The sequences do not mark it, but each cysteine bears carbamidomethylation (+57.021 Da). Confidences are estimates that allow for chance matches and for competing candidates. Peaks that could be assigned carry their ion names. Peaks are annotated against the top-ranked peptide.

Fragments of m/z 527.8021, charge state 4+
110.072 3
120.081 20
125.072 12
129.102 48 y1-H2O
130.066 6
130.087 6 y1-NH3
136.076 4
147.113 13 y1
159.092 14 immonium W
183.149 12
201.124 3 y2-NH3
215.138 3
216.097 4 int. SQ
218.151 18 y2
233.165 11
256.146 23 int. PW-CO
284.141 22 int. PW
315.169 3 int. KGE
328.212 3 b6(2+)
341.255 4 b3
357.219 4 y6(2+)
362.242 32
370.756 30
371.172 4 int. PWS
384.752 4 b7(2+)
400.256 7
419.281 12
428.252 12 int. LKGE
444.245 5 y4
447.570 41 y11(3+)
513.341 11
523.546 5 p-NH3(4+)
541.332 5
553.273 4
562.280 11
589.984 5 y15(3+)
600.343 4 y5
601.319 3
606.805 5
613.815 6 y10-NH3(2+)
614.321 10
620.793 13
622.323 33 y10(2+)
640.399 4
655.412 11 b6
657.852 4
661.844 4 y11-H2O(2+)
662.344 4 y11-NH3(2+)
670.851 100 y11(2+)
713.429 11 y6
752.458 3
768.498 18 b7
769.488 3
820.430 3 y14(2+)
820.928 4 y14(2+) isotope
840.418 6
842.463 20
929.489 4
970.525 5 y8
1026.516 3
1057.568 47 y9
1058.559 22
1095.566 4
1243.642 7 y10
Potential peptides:
1. KVLKGEIPWSQELRPEAK - 0.99
Modifications: none
Monoisotopic mass: 2107.1790 Da
Protein match: 3-phosphoinositide-dependent protein kinase 1 (PDPK1, O15530)
Protein's organism: Homo sapiens
Measured neutral mass: 2107.179 Da
Order not fixed by the main ion series: K1-L3, G5-E6, Q11-E12, P15-E16

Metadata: Material from Homo sapiens was analysed. Precursor fragmentation: HCD.